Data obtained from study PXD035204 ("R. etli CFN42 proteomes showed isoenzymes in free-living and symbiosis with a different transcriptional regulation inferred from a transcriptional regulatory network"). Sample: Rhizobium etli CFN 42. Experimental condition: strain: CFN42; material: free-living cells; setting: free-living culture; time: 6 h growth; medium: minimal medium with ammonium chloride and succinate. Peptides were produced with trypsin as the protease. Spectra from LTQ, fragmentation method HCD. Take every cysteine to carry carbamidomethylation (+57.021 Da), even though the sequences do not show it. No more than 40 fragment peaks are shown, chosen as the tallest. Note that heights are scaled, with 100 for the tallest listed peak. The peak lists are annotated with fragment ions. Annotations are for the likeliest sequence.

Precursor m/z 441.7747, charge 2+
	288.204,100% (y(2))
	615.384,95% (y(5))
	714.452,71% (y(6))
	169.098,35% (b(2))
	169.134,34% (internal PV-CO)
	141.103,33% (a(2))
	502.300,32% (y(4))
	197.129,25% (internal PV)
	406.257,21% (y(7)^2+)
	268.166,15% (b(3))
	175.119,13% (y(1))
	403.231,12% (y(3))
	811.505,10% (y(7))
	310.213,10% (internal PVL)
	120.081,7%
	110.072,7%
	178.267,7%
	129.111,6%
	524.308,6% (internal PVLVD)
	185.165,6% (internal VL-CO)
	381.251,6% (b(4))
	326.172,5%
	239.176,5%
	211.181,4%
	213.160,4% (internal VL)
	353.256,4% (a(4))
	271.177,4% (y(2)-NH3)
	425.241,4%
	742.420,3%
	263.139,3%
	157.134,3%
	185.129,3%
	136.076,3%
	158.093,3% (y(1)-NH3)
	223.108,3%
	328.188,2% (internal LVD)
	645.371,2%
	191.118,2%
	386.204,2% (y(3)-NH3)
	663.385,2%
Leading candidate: APVLVDLR - almost certain
Precursor error: +1.6 ppm
Bond coverage: 7 of 7
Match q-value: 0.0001
Protein: UDP-glucose 6-dehydrogenase (rkpK, Q2K584)
Protein positions: 402-409